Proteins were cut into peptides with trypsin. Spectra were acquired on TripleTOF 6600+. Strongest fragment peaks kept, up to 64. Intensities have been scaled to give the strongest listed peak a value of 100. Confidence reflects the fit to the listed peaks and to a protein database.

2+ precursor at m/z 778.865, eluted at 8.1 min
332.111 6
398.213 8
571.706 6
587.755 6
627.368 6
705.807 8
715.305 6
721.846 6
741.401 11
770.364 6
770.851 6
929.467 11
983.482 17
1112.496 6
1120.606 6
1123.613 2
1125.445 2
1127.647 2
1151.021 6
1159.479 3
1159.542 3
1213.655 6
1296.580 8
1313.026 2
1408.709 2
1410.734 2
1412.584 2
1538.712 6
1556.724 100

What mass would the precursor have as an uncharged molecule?
1555.715 Da, the result of (m/z minus 1.00728) times 2.

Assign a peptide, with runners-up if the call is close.
1. SDELENKLDDHNK - 0.99

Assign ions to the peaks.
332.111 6 b3
398.213 8 y3
571.706 6 ?
587.755 6 ?
627.368 6 ?
705.807 8 b12++
715.305 6 ?
721.846 6 ?
741.401 11 ?
770.364 6 precursor-NH3++
770.851 6 ?
929.467 11 b8
983.482 17 y8
1112.496 6 ?
1120.606 6 ?
1123.613 2 ?
1125.445 2 ?
1127.647 2 ?
1151.021 6 ?
1159.479 3 ?
1159.542 3 ?
1213.655 6 ?
1296.580 8 b11
1313.026 2 ?
1408.709 2 ?
1410.734 2 ?
1412.584 2 ?
1538.712 6 ?
1556.724 100 precursor